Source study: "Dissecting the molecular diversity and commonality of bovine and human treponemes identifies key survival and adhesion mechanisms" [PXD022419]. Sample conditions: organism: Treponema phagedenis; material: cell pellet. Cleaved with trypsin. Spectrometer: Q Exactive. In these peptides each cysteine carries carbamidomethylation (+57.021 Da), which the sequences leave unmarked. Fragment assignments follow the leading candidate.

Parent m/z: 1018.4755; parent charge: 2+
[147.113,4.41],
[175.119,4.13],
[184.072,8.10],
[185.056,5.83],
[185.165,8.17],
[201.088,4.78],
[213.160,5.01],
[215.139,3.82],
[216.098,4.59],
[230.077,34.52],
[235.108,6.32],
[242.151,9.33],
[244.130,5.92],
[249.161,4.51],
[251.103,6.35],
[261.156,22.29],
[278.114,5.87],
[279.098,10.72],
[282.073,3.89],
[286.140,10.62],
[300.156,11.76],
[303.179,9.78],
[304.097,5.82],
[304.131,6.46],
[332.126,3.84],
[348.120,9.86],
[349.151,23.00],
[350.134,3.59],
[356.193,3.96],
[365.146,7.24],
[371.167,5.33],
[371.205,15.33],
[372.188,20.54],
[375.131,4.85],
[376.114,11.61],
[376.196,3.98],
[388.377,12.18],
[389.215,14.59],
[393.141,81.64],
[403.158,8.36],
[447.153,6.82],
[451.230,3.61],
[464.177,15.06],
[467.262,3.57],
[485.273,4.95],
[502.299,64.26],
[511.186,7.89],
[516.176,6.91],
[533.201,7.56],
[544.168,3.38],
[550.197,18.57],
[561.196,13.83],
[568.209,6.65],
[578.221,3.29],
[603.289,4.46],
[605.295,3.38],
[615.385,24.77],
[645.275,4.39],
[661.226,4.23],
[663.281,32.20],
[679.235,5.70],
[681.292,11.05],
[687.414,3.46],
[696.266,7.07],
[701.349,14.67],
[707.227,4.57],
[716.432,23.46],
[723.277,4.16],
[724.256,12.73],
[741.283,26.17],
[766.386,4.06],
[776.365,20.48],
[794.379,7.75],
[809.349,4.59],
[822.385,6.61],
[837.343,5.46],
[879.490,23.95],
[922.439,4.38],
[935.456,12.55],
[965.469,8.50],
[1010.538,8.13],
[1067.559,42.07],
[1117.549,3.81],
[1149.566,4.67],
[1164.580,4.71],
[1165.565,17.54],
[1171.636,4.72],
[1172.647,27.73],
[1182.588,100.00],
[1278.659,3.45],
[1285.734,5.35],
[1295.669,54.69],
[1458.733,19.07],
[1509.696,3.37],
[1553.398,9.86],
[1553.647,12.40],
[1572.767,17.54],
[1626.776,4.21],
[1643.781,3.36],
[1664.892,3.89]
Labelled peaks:
ion	m/z
y1	147.113
y2	261.156
y3	389.215
y4	502.299
y5	615.385
y6	716.432
y7	879.490
y8	1010.538
y9	1067.559
y10	1182.588
y11	1295.669
y12	1458.733
y13	1572.767
b2	230.077
b3	393.141
b4	464.177
b5	578.221
b6	741.283
y2-NH3	244.130
y3-H2O	371.205
y3-NH3	372.188
y4-NH3	485.273
y10-H2O	1164.580
y10-NH3	1165.565
y14-NH3	1626.776
b3-H2O	375.131
b3-NH3	376.114
b4-NH3	447.153
b5-NH3	561.196
b6-H2O	723.277
b6-NH3	724.256
b7-NH3	837.343
a3	365.146
internal-TI	215.139
internal-YA	235.108
internal-LQ	242.151
internal-DY-CO	251.103
internal-NY	278.114
internal-DY	279.098
internal-LN[+0.9840]G	286.140
internal-N[+0.9840]GM	304.097
internal-YAN	349.151
internal-DYA	350.134
internal-LQN	356.193
Suggested sequence: NDYANYLN[+0.9840]GMYTILQNK (prob. 99%)
Mods: deamidation on N8
Monoisotopic mass: 2034.9357 Da
Cleavages seen: 15 of 16
Protein match: Galactokinase (galK, A0A0B7GUW5)
Protein positions: 106-122
Observed mass: 2034.936 Da